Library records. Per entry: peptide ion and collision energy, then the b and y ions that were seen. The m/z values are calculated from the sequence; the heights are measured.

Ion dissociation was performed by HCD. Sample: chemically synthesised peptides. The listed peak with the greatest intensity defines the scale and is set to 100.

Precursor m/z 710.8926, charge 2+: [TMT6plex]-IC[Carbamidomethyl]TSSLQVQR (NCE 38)
175.119,100.0% [y1]
303.178,17.0% [y2]
343.254,61.0% [b1]
402.246,13.0% [y3]
503.285,24.0% [b2]
530.305,11.0% [y4]
604.333,18.0% [b3]
643.389,7.0% [y5]
691.365,23.0% [b4]
730.421,9.0% [y6]
778.397,54.0% [b5]
817.453,19.0% [y7]
891.481,39.0% [b6]
918.500,21.0% [y8]
1019.539,44.0% [b7]
1078.531,53.0% [y9]
1118.608,10.0% [b8]

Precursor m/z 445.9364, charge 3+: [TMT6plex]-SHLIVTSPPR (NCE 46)
175.119,18.0% [y1]
227.634,10.0% [b2 2+]
272.172,7.0% [y2]
284.176,2.0% [b3 2+]
317.202,44.0% [b1]
369.224,14.0% [y3]
454.261,100.0% [b2]
456.257,10.0% [y4]
557.304,15.0% [y5]
567.345,17.0% [b3]
656.373,10.0% [y6]
680.429,1.0% [b4]
769.457,2.0% [y7]

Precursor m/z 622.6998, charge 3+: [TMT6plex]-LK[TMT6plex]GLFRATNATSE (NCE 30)
148.060,45.1% [y1]
235.092,100.0% [y2]
336.140,11.3% [y3]
343.254,11.3% [b1]
350.760,14.1% [b2 2+]
379.270,4.2% [b3 2+]
407.177,1.4% [y4]
435.812,9.9% [b4 2+]
509.347,4.2% [b5 2+]
673.440,2.8% [b8 2+]
730.461,14.1% [b9 2+]
762.423,7.0% [y12 2+]
765.980,18.3% [b10 2+]
816.503,31.0% [b11 2+]
860.020,11.3% [b12 2+]

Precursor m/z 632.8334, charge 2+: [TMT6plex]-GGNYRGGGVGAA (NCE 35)
161.092,48.0% [y2]
218.114,30.0% [y3]
287.192,32.0% [b1]
417.725,24.0% [b6 2+]
446.235,30.0% [b7 2+]
458.256,70.0% [b3]
474.746,22.0% [b8 2+]
524.280,48.0% [b9 2+]
552.791,92.0% [b10 2+]
588.310,100.0% [b11 2+]
621.319,46.0% [b4]
807.411,22.0% [y9]
921.454,16.0% [y10]
978.475,24.0% [y11]

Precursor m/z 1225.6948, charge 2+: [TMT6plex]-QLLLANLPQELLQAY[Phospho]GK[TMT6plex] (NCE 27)
358.229,13.0% [b1]
376.276,11.0% [y1]
433.297,12.0% [y2]
471.313,15.0% [b2]
584.397,27.0% [b3]
676.327,11.0% [y3]
697.481,42.0% [b4]
747.364,19.0% [y4]
768.518,32.0% [b5]
875.423,6.0% [y5]
882.561,31.0% [b6]
988.507,14.0% [y6]
995.645,100.0% [b7]
1101.591,11.0% [y7]
1220.756,5.0% [b9]
1349.799,6.0% [b10]
1455.745,72.0% [y10]
1462.883,6.0% [b11]
1568.829,13.0% [y11]
1575.967,8.0% [b12]
1704.026,6.0% [b13]
1753.909,10.0% [y13]
1775.063,4.0% [b14]
1866.993,9.0% [y14]
1980.077,4.0% [y15]

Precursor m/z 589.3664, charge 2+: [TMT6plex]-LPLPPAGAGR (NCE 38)
175.119,12.0% [y1]
232.140,1.0% [y2]
264.648,2.0% [y6 2+]
303.178,1.0% [y3]
313.174,18.0% [y7 2+]
343.254,95.0% [b1]
360.199,2.0% [y4]
431.236,2.0% [y5]
440.307,7.0% [b2]
528.289,6.0% [y6]
553.391,27.0% [b3]
625.342,31.0% [y7]
738.426,4.0% [y8]
835.478,100.0% [y9]
875.555,1.0% [b7]

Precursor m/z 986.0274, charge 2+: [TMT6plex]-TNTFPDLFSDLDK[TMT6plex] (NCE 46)
331.218,60.0% [b1]
376.276,100.0% [y1]
445.261,94.0% [b2]
491.303,20.0% [y2]
546.308,74.0% [b3]
604.387,25.0% [y3]
693.377,25.0% [b4]
719.414,7.0% [y4]
790.430,1.0% [b5]
806.446,8.0% [y5]
905.457,31.0% [b6]
953.514,5.0% [y6]
1018.541,3.0% [b7]
1066.598,4.0% [y7]
1181.625,1.0% [y8]
1278.678,3.0% [y9]

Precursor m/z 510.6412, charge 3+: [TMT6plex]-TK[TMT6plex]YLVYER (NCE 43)
175.119,100.0% [y1]
304.162,6.0% [y2]
331.218,7.0% [b1]
344.742,20.0% [b2 2+]
426.273,54.0% [b3 2+]
467.225,9.0% [y3]
482.815,77.0% [b4 2+]
532.349,37.0% [b5 2+]
566.293,10.0% [y4]
600.353,6.0% [y7 2+]
613.881,6.0% [b6 2+]
678.402,7.0% [b7 2+]
679.377,11.0% [y5]
842.441,6.0% [y6]
851.539,2.0% [b3]
964.623,2.0% [b4]
1063.692,1.0% [b5]

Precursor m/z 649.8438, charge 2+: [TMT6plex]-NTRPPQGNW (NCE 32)
205.097,15.0% [y1]
319.140,9.0% [y2]
344.213,20.0% [b1]
376.162,4.0% [y3]
398.237,5.0% [b5 2+]
445.261,10.0% [b2]
462.267,10.0% [b6 2+]
490.777,12.0% [b7 2+]
547.799,54.0% [b8 2+]
601.273,7.0% [y5]
601.362,42.0% [b3]
698.326,100.0% [y6]
854.427,11.0% [y7]
923.526,7.0% [b6]
955.474,32.0% [y8]
980.547,6.0% [b7]
1094.590,8.0% [b8]